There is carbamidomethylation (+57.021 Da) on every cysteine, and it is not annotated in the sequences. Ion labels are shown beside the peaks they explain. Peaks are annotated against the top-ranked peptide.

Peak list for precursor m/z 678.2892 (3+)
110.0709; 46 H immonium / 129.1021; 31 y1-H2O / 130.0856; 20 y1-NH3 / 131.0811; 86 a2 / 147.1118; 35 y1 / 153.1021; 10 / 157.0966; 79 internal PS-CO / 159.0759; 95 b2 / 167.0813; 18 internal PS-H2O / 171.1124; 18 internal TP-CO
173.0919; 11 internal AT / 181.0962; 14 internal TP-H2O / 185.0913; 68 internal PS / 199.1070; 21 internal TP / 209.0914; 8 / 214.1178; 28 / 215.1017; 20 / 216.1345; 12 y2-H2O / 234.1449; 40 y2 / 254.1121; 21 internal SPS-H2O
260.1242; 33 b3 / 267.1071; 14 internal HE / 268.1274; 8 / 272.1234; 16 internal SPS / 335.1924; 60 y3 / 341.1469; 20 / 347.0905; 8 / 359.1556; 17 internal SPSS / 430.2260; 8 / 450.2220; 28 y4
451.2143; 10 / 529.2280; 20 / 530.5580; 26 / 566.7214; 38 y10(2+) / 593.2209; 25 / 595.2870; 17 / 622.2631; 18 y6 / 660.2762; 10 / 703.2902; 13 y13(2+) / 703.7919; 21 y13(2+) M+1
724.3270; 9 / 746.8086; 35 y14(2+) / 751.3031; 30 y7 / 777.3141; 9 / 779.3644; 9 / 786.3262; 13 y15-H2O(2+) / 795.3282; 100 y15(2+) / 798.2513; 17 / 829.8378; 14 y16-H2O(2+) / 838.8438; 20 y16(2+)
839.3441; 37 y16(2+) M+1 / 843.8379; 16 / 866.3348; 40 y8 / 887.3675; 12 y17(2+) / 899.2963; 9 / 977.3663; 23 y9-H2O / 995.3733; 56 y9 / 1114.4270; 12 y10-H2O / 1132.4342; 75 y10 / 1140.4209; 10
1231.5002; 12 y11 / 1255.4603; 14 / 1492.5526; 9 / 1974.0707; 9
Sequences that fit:
* SATPSPSSSVHEDEGDDTSK (prob. 99%)
Modified residues: none
Molecular formula: C80H125N23O39
Observed mass: 2031.846 Da
Residues the ladder does not order: S1-A2, G15-D16

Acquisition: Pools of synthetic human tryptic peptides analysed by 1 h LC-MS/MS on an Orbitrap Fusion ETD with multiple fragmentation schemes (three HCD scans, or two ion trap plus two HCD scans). Sample conditions: run type: standard. Peptides were fragmented with HCD. The peptides are synthetic standards.